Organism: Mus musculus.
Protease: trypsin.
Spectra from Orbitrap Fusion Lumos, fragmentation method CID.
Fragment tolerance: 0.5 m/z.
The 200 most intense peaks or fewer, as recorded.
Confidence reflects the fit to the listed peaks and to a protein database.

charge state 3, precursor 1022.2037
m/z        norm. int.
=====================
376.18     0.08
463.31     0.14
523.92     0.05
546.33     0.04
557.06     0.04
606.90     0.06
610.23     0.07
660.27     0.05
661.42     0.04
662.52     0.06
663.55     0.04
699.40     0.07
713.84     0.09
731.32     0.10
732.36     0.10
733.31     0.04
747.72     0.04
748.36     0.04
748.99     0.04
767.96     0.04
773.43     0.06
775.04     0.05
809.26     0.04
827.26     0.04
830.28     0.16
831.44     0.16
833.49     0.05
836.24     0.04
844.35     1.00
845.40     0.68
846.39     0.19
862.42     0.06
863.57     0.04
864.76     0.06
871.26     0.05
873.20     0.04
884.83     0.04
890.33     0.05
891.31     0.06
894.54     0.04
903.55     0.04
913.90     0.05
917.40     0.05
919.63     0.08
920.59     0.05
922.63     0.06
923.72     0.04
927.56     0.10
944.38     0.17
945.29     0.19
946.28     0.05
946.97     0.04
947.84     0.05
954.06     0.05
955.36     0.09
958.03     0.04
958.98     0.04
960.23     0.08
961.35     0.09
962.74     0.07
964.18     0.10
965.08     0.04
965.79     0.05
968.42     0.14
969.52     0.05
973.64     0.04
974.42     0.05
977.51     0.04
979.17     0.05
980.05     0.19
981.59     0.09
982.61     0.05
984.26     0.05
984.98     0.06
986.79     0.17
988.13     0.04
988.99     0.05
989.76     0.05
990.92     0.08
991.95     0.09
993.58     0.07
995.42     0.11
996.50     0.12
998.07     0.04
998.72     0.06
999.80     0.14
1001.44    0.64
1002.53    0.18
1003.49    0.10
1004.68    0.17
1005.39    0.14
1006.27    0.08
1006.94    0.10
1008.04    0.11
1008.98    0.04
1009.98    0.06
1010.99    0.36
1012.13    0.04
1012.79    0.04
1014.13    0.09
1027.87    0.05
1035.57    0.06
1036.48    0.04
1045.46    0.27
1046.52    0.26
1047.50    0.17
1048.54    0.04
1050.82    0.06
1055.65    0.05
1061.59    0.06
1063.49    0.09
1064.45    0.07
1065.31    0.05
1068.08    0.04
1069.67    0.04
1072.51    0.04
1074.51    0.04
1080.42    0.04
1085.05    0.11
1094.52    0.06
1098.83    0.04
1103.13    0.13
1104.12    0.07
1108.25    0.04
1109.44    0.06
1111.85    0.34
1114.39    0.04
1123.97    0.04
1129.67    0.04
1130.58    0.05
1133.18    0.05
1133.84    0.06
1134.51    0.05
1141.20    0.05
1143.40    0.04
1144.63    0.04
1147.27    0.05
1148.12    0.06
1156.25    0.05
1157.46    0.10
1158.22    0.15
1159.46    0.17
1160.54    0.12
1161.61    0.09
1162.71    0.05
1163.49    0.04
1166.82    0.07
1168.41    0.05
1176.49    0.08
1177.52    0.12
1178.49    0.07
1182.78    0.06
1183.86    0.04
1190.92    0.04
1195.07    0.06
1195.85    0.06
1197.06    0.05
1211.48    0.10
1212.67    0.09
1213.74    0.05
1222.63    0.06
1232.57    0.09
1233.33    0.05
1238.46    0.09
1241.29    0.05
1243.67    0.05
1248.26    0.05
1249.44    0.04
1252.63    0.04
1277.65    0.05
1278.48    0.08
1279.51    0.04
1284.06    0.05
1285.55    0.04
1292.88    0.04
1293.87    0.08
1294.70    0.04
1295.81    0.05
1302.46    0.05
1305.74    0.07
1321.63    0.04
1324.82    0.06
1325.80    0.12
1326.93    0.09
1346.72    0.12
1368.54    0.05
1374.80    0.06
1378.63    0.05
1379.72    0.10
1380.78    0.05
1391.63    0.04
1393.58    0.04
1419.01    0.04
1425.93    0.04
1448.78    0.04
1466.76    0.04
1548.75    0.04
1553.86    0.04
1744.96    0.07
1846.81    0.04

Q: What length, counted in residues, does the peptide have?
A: 25 residues long.

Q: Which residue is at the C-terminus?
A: Lysine [K].

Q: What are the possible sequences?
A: [+229.1629]-TDTIAIPNGVITSSSGYITNGYM[+15.9949]SK[+229.1629] (confidence 0.99)

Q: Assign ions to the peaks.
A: y1 (376.18), y2 (463.31), y3 (610.23), y5 (830.28), y6 (944.38), y7 (1045.46), y9 (1321.63), y10 (1378.63), y15 2+ (927.56), y17 2+ (1005.39), b4 (660.27), b5 (731.32), b6 (844.35), b10 (1211.48), b12 2+ (713.84), b18 2+ (1010.99), y17-H2O 2+ (996.50), b9-H2O (1094.52), b18-H2O 2+ (1001.44), y16-NH3 2+ or y16-H2O 2+ (968.42), b6 13C (845.40), b10 13C (1212.67)